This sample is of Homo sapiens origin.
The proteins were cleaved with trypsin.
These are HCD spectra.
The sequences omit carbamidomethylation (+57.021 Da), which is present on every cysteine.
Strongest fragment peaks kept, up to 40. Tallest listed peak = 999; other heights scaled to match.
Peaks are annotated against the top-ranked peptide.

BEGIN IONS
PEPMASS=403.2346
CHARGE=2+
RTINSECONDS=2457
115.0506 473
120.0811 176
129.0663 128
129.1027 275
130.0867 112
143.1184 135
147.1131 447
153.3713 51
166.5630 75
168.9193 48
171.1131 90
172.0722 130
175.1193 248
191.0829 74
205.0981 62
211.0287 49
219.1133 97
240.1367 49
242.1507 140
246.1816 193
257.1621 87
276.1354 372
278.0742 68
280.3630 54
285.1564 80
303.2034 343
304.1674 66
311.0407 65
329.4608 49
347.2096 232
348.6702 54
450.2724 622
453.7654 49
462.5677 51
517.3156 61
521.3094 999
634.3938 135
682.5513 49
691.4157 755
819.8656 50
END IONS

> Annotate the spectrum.
- b1, 115.05
- Imm-F, 120.08
- y1-H2O, 129.10
- y1-NH3, 130.09
- GL-CO internal, 143.12
- y1, 147.11
- GL internal, 171.11
- b2, 172.07
- FG internal, 205.10
- AF internal, 219.11
- GLA internal, 242.15
- y2, 246.18
- a3, 257.16
- AFG internal, 276.14
- b3, 285.16
- y3, 303.20
- FGV internal, 304.17
- y4, 450.27
- y5, 521.31
- y6, 634.39
- y7, 691.42

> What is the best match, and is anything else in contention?
(+43.01)-AGLAFGVK, 99%

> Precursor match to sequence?
Using the theoretical m/z of 403.2320, one obtains an error of +6.5 ppm.